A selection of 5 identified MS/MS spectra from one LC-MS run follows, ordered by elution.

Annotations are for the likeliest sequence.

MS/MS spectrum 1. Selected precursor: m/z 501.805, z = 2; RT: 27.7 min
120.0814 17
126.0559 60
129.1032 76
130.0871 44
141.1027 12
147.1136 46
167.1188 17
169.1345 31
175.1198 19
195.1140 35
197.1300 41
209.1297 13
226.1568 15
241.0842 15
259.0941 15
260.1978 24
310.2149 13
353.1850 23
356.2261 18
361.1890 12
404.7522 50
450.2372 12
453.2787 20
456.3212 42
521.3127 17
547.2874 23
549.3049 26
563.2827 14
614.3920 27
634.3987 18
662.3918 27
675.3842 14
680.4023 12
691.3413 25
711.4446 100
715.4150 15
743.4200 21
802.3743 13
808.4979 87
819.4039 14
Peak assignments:
129.1032  y1-H2O
130.0871  y1-NH3
147.1136  y1
167.1188  a2
169.1345  int(PV-CO)
195.1140  b2
197.1300  int(PV)
260.1978  y2
310.2149  int(PVI)
353.1850  int(PPSA)
356.2261  y7^2
404.7522  y8^2
450.2372  int(PPPSA)
453.2787  y9^2
456.3212  y4
547.2874  b6
549.3049  int(PPSAPV)
614.3920  y6
711.4446  y7
715.4150  a8
743.4200  b8
808.4979  y8
Top hit: PPPPSAPVIK
Confidence: very high, 99%
Modifications: none; Theoretical neutral mass: 1001.5910 Da; Species: Homo sapiens; Order taken from the database: S5-A6, P7-V8

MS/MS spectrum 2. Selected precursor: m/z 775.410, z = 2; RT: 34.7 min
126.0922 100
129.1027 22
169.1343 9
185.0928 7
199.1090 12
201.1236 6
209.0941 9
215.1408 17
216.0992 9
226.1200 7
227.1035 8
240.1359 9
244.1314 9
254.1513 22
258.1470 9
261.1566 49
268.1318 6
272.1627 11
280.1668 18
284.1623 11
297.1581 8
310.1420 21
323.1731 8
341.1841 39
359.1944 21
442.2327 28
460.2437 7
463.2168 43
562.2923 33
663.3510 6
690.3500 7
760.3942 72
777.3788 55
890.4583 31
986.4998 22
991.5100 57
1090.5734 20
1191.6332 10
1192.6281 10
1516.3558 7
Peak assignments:
129.1027  y1-H2O
201.1236  int(TV)
215.1408  int(TI)
216.0992  int(SQ)
244.1314  y2-NH3
261.1566  y2
341.1841  b3-H2O
359.1944  b3
442.2327  b4-H2O
460.2437  b4
463.2168  y4
562.2923  y5
690.3500  y6
777.3788  y7
890.4583  y8
991.5100  y9
1090.5734  y10
1191.6332  y11
1192.6281  y11 iso1
Top hit: [Acetyl]-TSKTVTISQVSDNK
Confidence: very high, 98%
Modifications: acetylation on the N-terminus; Theoretical neutral mass: 1548.7995 Da; Species: Homo sapiens; Order taken from the database: T1-K3, S11-D12, N13-K14

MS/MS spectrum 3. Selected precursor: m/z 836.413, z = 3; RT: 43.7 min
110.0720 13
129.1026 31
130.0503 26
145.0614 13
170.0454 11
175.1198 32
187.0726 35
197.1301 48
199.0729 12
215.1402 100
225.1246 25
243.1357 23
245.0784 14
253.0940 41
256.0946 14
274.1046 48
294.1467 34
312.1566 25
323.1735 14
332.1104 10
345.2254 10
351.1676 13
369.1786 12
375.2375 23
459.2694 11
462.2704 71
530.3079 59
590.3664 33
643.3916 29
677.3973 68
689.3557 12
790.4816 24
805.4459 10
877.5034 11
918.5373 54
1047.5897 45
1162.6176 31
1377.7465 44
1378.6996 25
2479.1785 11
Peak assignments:
145.0614  int(SG)
175.1198  y1
187.0726  int(GE)
215.1402  a2
225.1246  b2-H2O
243.1357  b2
245.0784  int(DE)
256.0946  int(SGE-H2O)
274.1046  int(SGE)
312.1566  b3-H2O
332.1104  int(ESD)
369.1786  b4-H2O
375.2375  y3
462.2704  y4
590.3664  y5
677.3973  y6
689.3557  y12^2
790.4816  y7
918.5373  y8
1047.5897  y9
1162.6176  y10
Top hit: ELSGESDELGISQDEQLSKSSLR
Confidence: very high, 99%
Modifications: none; Theoretical neutral mass: 2506.2035 Da; Species: Homo sapiens; Order taken from the database: E1-L2, S3-I11, S12-Q13, S21-L22

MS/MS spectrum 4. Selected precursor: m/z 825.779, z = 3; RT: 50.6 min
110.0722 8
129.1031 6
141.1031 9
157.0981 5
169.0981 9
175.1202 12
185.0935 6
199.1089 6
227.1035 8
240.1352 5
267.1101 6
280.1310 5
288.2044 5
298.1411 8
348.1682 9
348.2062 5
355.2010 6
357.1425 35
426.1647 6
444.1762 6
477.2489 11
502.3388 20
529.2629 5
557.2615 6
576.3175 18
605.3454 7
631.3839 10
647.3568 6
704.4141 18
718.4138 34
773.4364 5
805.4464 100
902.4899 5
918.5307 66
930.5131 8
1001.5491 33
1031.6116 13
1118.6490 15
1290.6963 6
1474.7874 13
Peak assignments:
110.0722  imm(H)
141.1031  a2
157.0981  int(PS-CO)
169.0981  b2
175.1202  y1
185.0935  int(PS)
199.1089  int(PE-CO)
227.1035  int(PE)
267.1101  int(HE)
280.1310  b3-H2O
288.2044  y2
298.1411  b3
348.2062  int(PLH)
355.2010  int(PEK)
357.1425  int(PSGN[Deamidated])
444.1762  int(PSGN[Deamidated]S)
477.2489  int(PLHE)
502.3388  y4
557.2615  int(PSGN[Deamidated]SL)
576.3175  int(PLHEV)
631.3839  y5
718.4138  y6
773.4364  b7
805.4464  y7
918.5307  y8
1001.5491  b9
1031.6116  y9
1118.6490  y10
1290.6963  y12
1474.7874  y14
Top hit: APEKPLHEVPSGN[Deamidated]SLLSSETILR
Confidence: very high, 99%
Modifications: deamidation on N13; Theoretical neutral mass: 2474.3017 Da; Species: Homo sapiens; Order taken from the database: A1-P2, K4-H7, E8-V9, P10-S11, G12-N13, T20-I21

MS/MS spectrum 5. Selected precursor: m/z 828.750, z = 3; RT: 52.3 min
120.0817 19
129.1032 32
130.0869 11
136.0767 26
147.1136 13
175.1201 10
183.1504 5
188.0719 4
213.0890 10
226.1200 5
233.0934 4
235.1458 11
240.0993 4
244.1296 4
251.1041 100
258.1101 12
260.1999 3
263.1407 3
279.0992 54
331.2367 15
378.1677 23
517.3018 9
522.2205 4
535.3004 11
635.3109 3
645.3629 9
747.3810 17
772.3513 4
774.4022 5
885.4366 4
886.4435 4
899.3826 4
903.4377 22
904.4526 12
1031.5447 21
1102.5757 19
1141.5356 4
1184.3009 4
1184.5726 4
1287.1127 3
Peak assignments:
129.1032  y1-H2O
130.0869  y1-NH3
136.0767  imm(Y)
147.1136  y1
235.1458  int(YV-CO)
240.0993  int(EQ-H2O)
244.1296  int(DK)
251.1041  a2
258.1101  int(EQ)
260.1999  y2
263.1407  int(YV)
279.0992  b2
331.2367  y3
378.1677  b3
517.3018  y5
522.2205  int(YDKD)
645.3629  y6
774.4022  y7
885.4366  y8-H2O
886.4435  y8-H2O iso1
899.3826  b7
903.4377  y8
1031.5447  y9
1102.5757  y10
Top hit: DYVYDKDIEQIAKEEQGEALK
Confidence: very high, 99%
Modifications: none; Theoretical neutral mass: 2483.2068 Da; Species: Homo sapiens; Order taken from the database: D1-Y2, Y4-D7, I8-I11, G17-E18

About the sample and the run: Source species: Homo sapiens. The peptides result from digestion with trypsin. Ion dissociation was performed by HCD.